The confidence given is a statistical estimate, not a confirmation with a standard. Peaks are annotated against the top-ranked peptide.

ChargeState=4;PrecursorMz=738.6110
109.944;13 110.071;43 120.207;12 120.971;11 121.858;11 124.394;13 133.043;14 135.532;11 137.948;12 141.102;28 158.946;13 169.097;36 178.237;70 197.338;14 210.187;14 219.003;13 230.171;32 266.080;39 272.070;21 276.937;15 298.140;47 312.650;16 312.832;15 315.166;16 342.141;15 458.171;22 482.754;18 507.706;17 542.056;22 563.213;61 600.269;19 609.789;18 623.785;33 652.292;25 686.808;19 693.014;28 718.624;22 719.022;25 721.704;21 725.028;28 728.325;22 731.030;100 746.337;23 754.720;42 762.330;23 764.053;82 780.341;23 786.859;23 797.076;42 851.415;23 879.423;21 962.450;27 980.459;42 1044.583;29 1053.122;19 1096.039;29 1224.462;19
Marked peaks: 110.071 = immonium H, 133.043 = immonium C(cam), 141.102 = int. PA-CO, 169.097 = int. PA, 230.171 = cleaved tag, 266.080 = y2, 298.140 = int. PAE, 458.171 = int. PAEC[Carbamidomethyl], 563.213 = y5, 623.785 = b10++, 652.292 = b5, 686.808 = b12-H2O++, 693.014 = b16+++, 731.030 = b17+++, 746.337 = b13++, 762.330 = b6-H2O, 764.053 = b18+++, 780.341 = b6, 786.859 = b14-H2O++, 797.076 = b19+++, 851.415 = a7, 879.423 = b7, 962.450 = b8-H2O, 980.459 = b8, 1096.039 = b17++
Proposed peptide: SRFTC[Carbamidomethyl]QVTHEGSTVEK[TMT6plex]NVVPAEC[Carbamidomethyl]S
Match confidence: 90%
Other possibilities: none close
Mass error: +1.1 ppm; Bond coverage: 11 of 23; Observed mass: 2950.415 Da; Residues whose order the peaks leave open: S1-C5, H9-E10, G11-T13, V14-K16, P20-E22, C23-S24

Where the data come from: The sample under study is from Felis catus. Sample conditions: material: kidney medulla. Protein digestion was performed with trypsin. The spectra were recorded on Orbitrap Fusion Lumos.